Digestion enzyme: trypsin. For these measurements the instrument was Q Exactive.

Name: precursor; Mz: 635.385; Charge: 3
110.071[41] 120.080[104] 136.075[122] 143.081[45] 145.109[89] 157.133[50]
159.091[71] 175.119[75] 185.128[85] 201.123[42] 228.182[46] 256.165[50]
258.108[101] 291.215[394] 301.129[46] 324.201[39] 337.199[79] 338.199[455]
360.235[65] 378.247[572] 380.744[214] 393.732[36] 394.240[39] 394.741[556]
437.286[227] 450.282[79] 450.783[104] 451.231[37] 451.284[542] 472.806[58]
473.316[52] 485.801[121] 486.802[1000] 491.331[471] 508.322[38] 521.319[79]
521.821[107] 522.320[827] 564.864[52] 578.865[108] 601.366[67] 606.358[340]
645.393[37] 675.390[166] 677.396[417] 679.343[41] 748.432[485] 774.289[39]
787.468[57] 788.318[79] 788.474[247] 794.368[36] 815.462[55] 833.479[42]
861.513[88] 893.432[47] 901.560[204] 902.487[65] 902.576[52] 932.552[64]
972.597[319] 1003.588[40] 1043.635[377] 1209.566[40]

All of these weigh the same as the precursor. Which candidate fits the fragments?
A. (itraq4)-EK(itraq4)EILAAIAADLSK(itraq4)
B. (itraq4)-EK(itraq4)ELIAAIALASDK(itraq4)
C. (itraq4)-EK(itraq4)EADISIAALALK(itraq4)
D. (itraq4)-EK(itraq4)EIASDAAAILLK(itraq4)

A
Matches (b and y ions) = 20 for A, 17 for B, 3 for C and 5 for D.

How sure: 99%
Assignments: int. AA 143.081, tag ion 145.109, int. LA-28 157.133, int. LA 185.128, int. LS 201.123, int. LAA 256.165, int. AAD 258.108, y(1) 291.215, b(3)^2 338.199, y(2)-18 360.235, y(2) 378.247, b(4)^2 394.741, b(5)^2 451.284, y(3)-18 473.316, b(6)^2 486.802, y(3) 491.331, b(7)^2 522.320, b(8)^2 578.865, y(4) 606.358, b(3) 675.390, y(5) 677.396, y(6) 748.432, b(4) 788.474, y(7) 861.513, b(5) 901.560, y(8) 932.552, b(6) 972.597, y(9) 1003.588, b(7) 1043.635